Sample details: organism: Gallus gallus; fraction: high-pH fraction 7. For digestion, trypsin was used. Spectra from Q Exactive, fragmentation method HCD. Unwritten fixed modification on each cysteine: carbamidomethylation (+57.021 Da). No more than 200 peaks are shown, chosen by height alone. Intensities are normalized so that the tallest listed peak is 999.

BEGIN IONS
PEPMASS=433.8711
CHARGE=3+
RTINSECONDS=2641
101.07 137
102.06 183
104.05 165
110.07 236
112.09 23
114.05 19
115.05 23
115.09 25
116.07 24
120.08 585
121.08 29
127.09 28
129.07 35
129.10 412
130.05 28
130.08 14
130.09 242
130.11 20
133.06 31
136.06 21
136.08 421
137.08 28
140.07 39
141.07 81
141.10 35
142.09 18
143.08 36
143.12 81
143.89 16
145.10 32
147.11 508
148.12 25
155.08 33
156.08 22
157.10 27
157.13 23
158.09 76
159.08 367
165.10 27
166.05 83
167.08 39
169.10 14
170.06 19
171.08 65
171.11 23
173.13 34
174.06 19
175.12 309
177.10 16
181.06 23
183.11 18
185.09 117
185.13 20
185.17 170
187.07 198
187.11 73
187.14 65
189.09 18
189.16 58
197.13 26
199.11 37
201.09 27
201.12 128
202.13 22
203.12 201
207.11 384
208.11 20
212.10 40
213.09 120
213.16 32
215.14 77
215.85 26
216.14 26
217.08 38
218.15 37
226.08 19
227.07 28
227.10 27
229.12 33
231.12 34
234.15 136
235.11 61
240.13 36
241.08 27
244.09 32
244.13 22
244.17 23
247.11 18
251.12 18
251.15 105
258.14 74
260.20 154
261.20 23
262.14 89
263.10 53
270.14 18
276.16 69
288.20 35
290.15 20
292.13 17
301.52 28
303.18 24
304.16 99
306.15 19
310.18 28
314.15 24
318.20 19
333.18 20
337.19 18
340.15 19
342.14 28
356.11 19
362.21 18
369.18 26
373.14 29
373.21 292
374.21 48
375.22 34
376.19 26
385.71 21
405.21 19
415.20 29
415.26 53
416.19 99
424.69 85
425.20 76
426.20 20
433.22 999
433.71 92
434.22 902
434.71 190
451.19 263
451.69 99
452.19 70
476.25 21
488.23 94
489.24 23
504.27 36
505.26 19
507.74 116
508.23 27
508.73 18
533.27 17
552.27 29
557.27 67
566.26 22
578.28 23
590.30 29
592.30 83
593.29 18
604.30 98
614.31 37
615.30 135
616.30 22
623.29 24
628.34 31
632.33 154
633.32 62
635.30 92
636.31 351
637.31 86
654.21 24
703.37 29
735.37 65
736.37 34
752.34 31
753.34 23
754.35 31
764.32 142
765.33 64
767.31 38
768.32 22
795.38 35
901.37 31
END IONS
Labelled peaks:
147.11 y1
276.16 y2
604.30 y5
764.32 y6
901.37 y7
451.19 y7++
507.74 y8++
557.27 y9++
187.07 b2
129.10 y1-H2O
130.09 y1-NH3
159.08 a2
258.14 a3
101.07 imm Q
102.06 imm E
110.07 imm H
148.12 y1 13C
451.69 y7++ 13C
452.19 y7++ 13C2
508.23 y8++ 13C
508.73 y8++ 13C2
Call: DAVLHCQEAEK (0.99)
Molecular formula: C53H86N16O20S
Precursor mass error: -0.8 ppm
Intensity explained: 24%
Backbone bonds with an ion: 7 of 10
Neutral mass: 1298.591 Da
Order not fixed by the main ion series: D1-A2, Q7-A9